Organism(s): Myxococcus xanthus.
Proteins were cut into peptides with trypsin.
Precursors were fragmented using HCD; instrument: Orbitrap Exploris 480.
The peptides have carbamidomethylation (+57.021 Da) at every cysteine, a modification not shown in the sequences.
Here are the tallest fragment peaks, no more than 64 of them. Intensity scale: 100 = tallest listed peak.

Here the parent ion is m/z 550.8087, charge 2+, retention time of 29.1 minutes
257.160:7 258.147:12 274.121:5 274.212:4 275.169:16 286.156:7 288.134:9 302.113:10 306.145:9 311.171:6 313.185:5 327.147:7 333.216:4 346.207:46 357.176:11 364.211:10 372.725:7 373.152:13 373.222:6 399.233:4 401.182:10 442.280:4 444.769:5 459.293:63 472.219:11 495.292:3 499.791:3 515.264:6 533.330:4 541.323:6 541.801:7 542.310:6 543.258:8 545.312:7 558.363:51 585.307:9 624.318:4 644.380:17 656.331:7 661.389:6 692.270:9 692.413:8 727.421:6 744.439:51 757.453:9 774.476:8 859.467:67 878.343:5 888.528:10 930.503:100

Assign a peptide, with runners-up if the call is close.
GLADWVLAQK - almost certain

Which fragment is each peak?
275.169: y2
346.207: y3
459.293: y4
558.363: y5
744.439: y6
372.725: y6 2+
859.467: y7
930.503: y8
357.176: b4
543.258: b5
257.160: y2-H2O
258.147: y2-NH3
727.421: y6-NH3
364.211: y6-NH3 2+
624.318: b6-H2O
515.264: a5
541.801: precursor-H2O 2+
274.121: int(DW-CO)
286.156: int(WV)
302.113: int(DW)
313.185: int(LAQ)
373.152: int(ADW)
401.182: int(DWV)
472.219: int(ADWV)

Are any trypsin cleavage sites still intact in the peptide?
No missed sites.

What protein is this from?
Pyruvate carboxylase (BHS09_19170, A0AAE6KWV4), residues 531 to 540 (not unique: other genes encoding it, 1).